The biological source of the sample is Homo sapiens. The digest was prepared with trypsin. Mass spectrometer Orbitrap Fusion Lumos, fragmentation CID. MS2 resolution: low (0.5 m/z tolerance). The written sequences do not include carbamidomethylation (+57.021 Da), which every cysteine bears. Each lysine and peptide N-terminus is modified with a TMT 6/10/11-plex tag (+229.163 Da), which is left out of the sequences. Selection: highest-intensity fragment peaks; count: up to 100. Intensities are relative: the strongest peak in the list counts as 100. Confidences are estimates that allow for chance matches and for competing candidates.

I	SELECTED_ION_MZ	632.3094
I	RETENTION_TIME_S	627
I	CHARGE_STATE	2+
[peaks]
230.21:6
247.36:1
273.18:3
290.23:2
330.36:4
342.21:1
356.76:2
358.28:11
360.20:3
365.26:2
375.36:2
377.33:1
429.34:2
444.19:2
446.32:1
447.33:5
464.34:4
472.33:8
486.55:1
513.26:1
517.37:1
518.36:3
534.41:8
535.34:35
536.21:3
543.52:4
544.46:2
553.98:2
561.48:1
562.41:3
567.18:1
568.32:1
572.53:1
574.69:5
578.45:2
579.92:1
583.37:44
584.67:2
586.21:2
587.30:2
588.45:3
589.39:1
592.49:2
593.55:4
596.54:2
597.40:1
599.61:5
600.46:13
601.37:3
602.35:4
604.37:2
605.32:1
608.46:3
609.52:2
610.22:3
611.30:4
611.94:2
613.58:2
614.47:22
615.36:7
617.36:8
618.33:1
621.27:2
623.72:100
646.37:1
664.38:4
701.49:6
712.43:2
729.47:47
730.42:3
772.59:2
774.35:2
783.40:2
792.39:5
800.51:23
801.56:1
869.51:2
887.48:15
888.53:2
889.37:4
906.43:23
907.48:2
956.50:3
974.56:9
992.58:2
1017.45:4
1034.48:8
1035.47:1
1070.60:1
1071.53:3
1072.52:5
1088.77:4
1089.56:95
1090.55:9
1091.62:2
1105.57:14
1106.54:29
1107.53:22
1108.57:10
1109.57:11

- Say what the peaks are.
  y4 (464.34) | y5 +A (535.34) | y6 +E (664.38) | y7 +Q (792.39) | y8 +N (906.43) | b1 +Q (358.28) | b2 +N (472.33) | b3 +Q (600.46) | b4 +E (729.47) | b5 +A (800.51) | b6 +S (887.48) | b7 +S (974.56) | b8 +D (1089.56) | y2-NH3 (273.18) | y3-NH3 (360.20) | y4-NH3 (447.33) | y5-NH3 (518.36) | y8-NH3 (889.37) | b3-NH3 (583.37) | b5-NH3 (783.40) | b6-H2O (869.51) | b7-H2O (956.50) | b8-H2O (1071.53) | b8-NH3 (1072.52) | a1 (330.36) | a4 (701.49) | parent-H2O²⁺ (623.72) | y5 M+1 (536.21) | b3 M+1 (601.37) | b4 M+1 (730.42) | b5 M+1 (801.56) | y8 M+1 (907.48) | b8 M+1 (1090.55)

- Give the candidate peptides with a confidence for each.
  1) QNQEASSDR (99%)

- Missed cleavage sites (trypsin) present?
  There are none.

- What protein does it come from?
  Guanylate-binding protein 1 (GBP1, P32455), residues 398 to 406; the same sequence is also encoded elsewhere (other genes: 1).

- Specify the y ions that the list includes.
  y4, y5, y6, y7 and y8.